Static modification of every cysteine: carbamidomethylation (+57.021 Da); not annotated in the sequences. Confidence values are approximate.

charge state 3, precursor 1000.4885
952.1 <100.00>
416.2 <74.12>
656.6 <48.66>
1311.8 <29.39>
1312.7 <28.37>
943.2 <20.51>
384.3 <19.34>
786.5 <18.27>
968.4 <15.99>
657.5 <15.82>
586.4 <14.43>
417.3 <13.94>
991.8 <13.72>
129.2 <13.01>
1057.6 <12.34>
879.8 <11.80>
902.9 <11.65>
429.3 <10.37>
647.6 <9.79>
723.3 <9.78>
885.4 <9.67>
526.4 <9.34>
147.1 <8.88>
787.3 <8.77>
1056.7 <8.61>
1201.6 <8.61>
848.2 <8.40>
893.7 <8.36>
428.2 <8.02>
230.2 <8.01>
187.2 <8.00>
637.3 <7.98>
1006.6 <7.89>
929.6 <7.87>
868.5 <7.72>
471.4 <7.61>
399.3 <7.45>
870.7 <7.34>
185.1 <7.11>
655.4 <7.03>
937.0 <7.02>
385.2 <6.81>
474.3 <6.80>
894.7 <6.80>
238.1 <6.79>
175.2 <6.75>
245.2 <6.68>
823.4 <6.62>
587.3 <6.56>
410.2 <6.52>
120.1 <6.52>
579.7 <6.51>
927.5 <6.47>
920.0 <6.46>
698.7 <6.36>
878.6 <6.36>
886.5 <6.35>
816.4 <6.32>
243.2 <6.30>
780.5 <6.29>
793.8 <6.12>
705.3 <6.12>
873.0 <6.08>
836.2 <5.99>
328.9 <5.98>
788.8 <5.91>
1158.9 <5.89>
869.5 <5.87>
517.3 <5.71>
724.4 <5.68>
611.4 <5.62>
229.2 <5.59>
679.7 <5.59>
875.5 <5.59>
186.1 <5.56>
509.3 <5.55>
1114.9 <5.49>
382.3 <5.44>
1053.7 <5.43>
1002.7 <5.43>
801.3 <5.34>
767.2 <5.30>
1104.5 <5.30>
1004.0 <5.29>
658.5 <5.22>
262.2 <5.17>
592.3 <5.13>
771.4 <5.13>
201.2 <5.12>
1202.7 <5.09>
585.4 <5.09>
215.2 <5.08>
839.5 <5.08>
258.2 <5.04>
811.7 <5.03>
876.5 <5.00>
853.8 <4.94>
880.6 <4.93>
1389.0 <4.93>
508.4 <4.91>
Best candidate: VEGGS(+79.97)PTLGLLGGSPSAQPGTGNVEAGIPSGR
How sure: highly likely
Also possible: VEGGSPT(+79.97)LGLLGGSPSAQPGTGNVEAGIPSGR - less likely
The peaks do not settle the modification site.
Calculated mass: 2998.4397 Da | Matched intensity: 47% | From protein: Inositol-trisphosphate 3-kinase B (ITPKB, P27987) | Position in protein: 443-474 | Taxon: Homo sapiens | Measured neutral mass: 2998.444 Da | Order taken from the database: V1-E2, G3-G9, G13-S14, P15-Q18, G20-T21, G22-N23, E25-A26, G27-I28, P29-G31
Peaks accounted for, assuming the first: y1 at 175.2 | y4 at 416.2 | y6 at 586.4 | y8 at 786.5 | y9 at 885.4 | y11 at 1056.7 | y14 at 1311.8 | y14 2+ at 656.6 | y18 2+ at 848.2 | y20 2+ at 920.0 | b2 at 229.2 | b9 at 878.6 | b11 at 1104.5 | b19 2+ at 893.7 | y4-NH3 at 399.3 | b6-H3PO4 at 509.3 | b8-H3PO4 at 723.3 | b9-H3PO4 at 780.5 | b11-H3PO4 at 1006.6 | b20-H3PO4 2+ at 873.0 | b22-H3PO4 2+ at 952.1 | a2 at 201.2 | a3 at 258.2 | y4 isotope at 417.3 | y6 isotope at 587.3 | b8-H3PO4 isotope at 724.4 | y8 isotope at 787.3 | y9 isotope at 886.5 | y14 isotope at 1312.7

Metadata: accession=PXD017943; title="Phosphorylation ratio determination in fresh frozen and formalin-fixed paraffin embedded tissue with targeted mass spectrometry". This sample is of Homo sapiens origin. Experimental condition: material: fresh frozen brain tissue; clinical group: glioblastoma multiforme. What were the spectra measured on? Orbitrap Fusion Lumos. MS2 resolution: low (0.5 m/z tolerance).